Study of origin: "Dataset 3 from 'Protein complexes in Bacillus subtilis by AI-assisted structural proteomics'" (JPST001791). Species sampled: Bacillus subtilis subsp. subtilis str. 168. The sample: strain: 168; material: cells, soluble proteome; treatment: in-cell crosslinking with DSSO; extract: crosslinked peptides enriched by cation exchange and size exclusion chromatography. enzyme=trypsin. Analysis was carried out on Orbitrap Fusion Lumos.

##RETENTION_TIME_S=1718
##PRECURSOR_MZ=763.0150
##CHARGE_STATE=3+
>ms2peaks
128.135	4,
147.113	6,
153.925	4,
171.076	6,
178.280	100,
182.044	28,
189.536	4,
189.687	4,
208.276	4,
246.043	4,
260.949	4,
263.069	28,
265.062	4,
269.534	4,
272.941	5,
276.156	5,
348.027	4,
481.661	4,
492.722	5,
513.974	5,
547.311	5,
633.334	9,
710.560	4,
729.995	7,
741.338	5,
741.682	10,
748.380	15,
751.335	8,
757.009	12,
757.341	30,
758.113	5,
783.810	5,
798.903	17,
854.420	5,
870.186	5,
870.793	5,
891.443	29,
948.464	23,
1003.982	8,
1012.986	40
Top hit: DM[Oxidation]ENGQTTEGDHLHGFLIEK [low, 45%]; DM[Oxidation]ENGQTTEGDHLHGFLLEK [low, 45%]
Precursor neutral mass: 2286.023 Da
Identified fragments, assuming the first: 147.113 -> y1, 276.156 -> y2, 547.311 -> y9++, 633.334 -> y11++, 748.380 -> y13++, 798.903 -> y14++, 891.443 -> y16++, 948.464 -> y17++, 1012.986 -> y18++, 263.069 -> b2, 854.420 -> y15-NH3++, 1003.982 -> y18-H2O++, 741.682 -> parent-CH4SO+++, 757.009 -> parent-H2O+++, 757.341 -> parent-NH3+++